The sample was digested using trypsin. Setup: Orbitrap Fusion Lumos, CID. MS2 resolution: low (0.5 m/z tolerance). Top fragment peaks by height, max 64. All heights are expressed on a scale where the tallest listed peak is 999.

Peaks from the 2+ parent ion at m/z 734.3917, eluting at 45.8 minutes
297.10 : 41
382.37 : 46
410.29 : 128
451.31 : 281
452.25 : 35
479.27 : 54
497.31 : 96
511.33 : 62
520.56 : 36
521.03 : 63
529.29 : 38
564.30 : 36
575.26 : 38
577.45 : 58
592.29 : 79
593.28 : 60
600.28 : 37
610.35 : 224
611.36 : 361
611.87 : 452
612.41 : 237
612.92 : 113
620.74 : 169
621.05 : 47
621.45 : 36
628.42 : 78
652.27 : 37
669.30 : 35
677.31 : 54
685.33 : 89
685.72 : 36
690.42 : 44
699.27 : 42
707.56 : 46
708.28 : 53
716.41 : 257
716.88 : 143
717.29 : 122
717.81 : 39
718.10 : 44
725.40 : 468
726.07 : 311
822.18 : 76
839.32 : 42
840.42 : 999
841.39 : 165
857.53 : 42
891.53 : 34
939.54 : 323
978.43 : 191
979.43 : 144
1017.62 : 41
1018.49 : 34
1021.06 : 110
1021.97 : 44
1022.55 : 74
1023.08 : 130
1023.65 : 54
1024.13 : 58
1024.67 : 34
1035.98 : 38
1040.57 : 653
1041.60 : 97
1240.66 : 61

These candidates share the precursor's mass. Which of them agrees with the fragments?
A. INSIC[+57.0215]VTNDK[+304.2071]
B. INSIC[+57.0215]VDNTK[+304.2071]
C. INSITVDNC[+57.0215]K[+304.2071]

Select C (INSITVDNC[+57.0215]K[+304.2071]). b and y ions matched in the spectrum: 7 for A, 7 for B and 14 for C.

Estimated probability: 99%
Annotation: {"y4": 840.42, "y6": 1040.57, "y8-H2O²⁺": 611.87, "y2": 611.36, "y5": 939.54, "y1": 451.31, "b6-H2O": 610.35, "y8²⁺": 620.74, "y4 13C": 841.39, "b4-H2O": 410.29, "y6 13C": 1041.60, "b6": 628.42, "y6-H2O": 1022.55, "b5-H2O": 511.33, "y8": 1240.66, "y7²⁺": 577.45, "y3-NH3": 708.28, "b8": 857.53, "b9": 1017.62, "b3-H2O": 297.10, "b5": 529.29, "y1 13C": 452.25}